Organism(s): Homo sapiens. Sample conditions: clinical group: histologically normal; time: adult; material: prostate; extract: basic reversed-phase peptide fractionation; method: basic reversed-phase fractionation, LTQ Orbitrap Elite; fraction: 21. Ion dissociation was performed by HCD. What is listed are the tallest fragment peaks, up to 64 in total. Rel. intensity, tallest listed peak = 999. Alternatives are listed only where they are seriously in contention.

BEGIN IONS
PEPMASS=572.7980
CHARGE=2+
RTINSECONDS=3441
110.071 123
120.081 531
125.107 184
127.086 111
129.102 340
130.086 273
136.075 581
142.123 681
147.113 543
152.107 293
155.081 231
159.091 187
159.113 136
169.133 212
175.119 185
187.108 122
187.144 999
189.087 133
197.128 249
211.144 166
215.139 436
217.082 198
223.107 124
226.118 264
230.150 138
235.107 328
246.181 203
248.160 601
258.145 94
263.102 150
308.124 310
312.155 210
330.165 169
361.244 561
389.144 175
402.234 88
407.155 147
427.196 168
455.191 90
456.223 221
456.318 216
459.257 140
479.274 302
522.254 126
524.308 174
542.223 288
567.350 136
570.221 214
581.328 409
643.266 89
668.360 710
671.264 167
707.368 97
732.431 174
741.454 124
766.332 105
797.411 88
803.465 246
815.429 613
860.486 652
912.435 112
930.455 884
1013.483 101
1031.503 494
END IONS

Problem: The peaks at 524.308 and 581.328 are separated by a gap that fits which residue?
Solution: With a residue mass of 57.021, glycine (G) matches the gap of 57.020.

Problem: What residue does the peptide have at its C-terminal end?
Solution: K, lysine.

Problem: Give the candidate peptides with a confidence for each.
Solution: LTDFSGYLTK (99%)

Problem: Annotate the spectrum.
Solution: imm F = 120.08 | y1-H2O = 129.10 | y1-NH3 = 130.09 | imm Y = 136.08 | y1 = 147.11 | a2 = 187.14 | int. TD-CO = 189.09 | b2-H2O = 197.13 | b2 = 215.14 | int. TD = 217.08 | y2-H2O = 230.15 | int. FS = 235.11 | y2 = 248.16 | int. DF = 263.10 | int. SGY = 308.12 | b3-H2O = 312.16 | b3 = 330.17 | y3 = 361.24 | int. DFSG = 407.16 | int. FSGY = 455.19 | y4 = 524.31 | y5 = 581.33 | y6 = 668.36 | y7-H2O = 797.41 | y7 = 815.43 | y8 = 930.46 | y9-H2O = 1013.48 | y9 = 1031.50